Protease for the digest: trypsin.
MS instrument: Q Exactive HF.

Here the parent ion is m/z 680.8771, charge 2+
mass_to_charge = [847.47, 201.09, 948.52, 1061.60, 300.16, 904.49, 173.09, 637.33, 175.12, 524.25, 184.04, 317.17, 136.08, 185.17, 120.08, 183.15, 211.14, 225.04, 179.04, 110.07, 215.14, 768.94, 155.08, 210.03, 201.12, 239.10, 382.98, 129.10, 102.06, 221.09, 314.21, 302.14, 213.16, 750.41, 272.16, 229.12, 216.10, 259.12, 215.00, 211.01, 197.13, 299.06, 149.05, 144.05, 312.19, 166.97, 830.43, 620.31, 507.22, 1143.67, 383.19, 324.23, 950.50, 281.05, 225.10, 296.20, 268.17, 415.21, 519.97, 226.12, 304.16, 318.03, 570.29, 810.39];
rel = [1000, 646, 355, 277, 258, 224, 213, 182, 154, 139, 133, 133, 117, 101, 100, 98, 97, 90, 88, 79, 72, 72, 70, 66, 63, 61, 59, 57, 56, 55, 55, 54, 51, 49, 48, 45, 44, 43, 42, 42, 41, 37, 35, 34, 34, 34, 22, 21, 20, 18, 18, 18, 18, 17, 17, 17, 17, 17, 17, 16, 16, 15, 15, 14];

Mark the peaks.
mz,ion
175.12,y1
304.16,y2
524.25,y4
637.33,y5
750.41,y6
847.47,y7
948.52,y8
1061.60,y9
201.09,b2
300.16,b3
507.22,y4-NH3
620.31,y5-NH3
173.09,a2
183.15,int. PI-CO
185.17,int. VI-CO
197.13,int. IT-H2O
201.12,int. EV-CO
211.14,int. PI
213.16,int. VI
215.14,int. IT
229.12,int. EV
296.20,int. VIT-H2O
312.19,int. ITP
314.21,int. VIT
324.23,int. PII
102.06,Imm-E
136.08,Imm-Y

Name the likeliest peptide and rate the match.
AEVITPIIGYER
Match confidence: 0.99

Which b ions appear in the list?
b2 and b3.